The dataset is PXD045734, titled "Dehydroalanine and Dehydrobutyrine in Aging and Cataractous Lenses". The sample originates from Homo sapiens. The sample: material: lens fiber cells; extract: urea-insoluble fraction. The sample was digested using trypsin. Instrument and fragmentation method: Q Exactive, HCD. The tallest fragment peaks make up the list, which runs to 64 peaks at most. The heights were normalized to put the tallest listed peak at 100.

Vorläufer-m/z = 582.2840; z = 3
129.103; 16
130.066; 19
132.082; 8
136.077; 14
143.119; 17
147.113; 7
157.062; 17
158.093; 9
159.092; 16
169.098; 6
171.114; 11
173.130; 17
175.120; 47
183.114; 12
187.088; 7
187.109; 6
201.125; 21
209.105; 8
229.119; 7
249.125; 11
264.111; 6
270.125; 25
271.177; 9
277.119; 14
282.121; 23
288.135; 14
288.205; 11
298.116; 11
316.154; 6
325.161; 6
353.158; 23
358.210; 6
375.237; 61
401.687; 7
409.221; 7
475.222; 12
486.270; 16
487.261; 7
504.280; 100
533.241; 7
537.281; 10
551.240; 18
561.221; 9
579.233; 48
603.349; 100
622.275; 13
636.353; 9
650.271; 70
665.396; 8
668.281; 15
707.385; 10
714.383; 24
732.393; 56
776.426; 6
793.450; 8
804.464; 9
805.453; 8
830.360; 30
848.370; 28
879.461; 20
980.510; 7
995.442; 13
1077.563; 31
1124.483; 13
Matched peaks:
175.12: y1 +R
288.21: y2 +I
375.24: y3 +S
504.28: y4 +Q[Deamidated]
603.35: y5 +V
732.39: y6 +Q[Deamidated]
879.46: y7 +F
980.51: y8 +T
1077.56: y9 +P
668.28: b6
158.09: y1-17
271.18: y2-17
358.21: y3-17
486.27: y4-18
714.38: y6-18
298.12: b2-18
579.23: b5-18
650.27: b6-18
848.37: b8-18
995.44: b9-18
1124.48: b10-18
288.14: a2
169.10: int(AP)
173.13: int(SI-28)
183.11: int(SI-18)
201.13: int(SI)
209.11: int(HA)
229.12: int(Q[Deamidated]V)
249.13: int(TF)
264.11: int(GSH-18)
277.12: int(FQ[Deamidated])
282.12: int(GSH)
316.15: int(VQ[Deamidated]S)
353.16: int(GSHA)
475.22: int(PTFQ[Deamidated])
159.09: immonium W
Sequence: EWGSHAPTFQ[Deamidated]VQ[Deamidated]SIR
Est. probability: 0.99
Calculated mass: 1743.8216 Da | Explained intensity: 73% | Backbone bonds with an ion: 9 of 14 | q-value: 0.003 | Neutral mass: 1743.830 Da